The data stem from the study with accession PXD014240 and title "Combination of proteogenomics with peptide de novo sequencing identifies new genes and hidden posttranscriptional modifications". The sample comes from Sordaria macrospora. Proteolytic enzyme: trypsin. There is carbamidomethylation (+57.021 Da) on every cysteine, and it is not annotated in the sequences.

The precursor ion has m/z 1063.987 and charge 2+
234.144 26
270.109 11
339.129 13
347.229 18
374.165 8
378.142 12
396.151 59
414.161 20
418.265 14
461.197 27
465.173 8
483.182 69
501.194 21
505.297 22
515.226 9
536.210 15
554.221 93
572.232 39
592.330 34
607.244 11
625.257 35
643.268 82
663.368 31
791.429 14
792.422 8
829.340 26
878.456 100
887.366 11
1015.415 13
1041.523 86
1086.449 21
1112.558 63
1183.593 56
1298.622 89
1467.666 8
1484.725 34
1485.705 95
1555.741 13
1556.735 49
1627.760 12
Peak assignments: 234.144 [y2 +SK], 347.229 [y3 +L], 418.265 [y4 +A], 505.297 [y5 +S], 592.330 [y6 +S], 663.368 [y7 +A], 791.429 [y8 +Q], 878.456 [y9 +S], 1041.523 [y10 +Y], 1112.558 [y11 +A], 1183.593 [y12 +A], 1298.622 [y13 +D], 1555.741 [y15 +AW], 270.109 [b3 +[Gln->pyro-Glu]-QAS], 414.161 [b5 +SG], 501.194 [b6 +S], 572.232 [b7 +A], 643.268 [b8 +A], 829.340 [b9 +W], 1015.415 [b11 +DA], 1086.449 [b12 +A], 1467.666 [y14-NH3], 339.129 [b4-H2O], 396.151 [b5-H2O], 483.182 [b6-H2O], 554.221 [b7-H2O], 625.257 [b8-H2O], 374.165 [int. SQAS]
Top hit: [Gln->pyro-Glu]-QASSGSAAWDAAYSQASSALSK
Confidence in the match: almost certain, 99%
Next best: none in contention
Mods: cyclisation to pyroglutamate on the N-terminus; Molecular formula: C90H135N25O35; Matched intensity: 79%; Bond coverage: 17 of 21; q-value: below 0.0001; Protein match: Beta-glucosidase cel3A (SMACR_05638, A0A8S8ZIP8); Residues: 26-47; Organism: Sordaria macrospora